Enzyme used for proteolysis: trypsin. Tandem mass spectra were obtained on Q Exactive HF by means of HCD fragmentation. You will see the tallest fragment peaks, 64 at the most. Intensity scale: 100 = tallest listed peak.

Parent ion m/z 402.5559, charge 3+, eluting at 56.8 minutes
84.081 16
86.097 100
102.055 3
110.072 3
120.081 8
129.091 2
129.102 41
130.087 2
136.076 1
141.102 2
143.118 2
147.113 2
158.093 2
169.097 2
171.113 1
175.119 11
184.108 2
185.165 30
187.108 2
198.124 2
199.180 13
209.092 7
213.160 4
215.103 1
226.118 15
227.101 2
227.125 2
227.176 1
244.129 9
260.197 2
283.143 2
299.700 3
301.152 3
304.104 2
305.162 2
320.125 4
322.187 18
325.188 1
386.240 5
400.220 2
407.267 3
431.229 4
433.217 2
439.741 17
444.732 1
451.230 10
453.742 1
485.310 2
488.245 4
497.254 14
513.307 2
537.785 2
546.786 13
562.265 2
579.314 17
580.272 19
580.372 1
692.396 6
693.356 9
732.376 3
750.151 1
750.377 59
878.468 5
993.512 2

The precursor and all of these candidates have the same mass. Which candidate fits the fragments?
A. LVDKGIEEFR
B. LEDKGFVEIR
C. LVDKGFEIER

A
Ion matches (b and y): 13 for A, 2 for B and 10 for C.

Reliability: confident
Matched peaks:
Imm-K-17 84.081
Imm-L/I 86.097
Imm-E 102.055
Imm-F 120.081
internal-GI-28 143.118
y1-17 158.093
internal-GI 171.113
y1 175.119
a2 185.165
internal-VD-28 187.108
b2 213.160
internal-VD 215.103
y3^2+ 226.118
internal-DK 244.129
internal-DKG 301.152
y2-17 305.162
y2 322.187
internal-VDKG 400.220
y7-17^2+ 431.229
y3-18 433.217
y7^2+ 439.741
y3 451.230
a5 485.310
y8-18^2+ 488.245
y8^2+ 497.254
b5 513.307
y9-18^2+ 537.785
y9^2+ 546.786
y4-18 562.265
y4 580.272
y5 693.356
y6 750.377
y7 878.468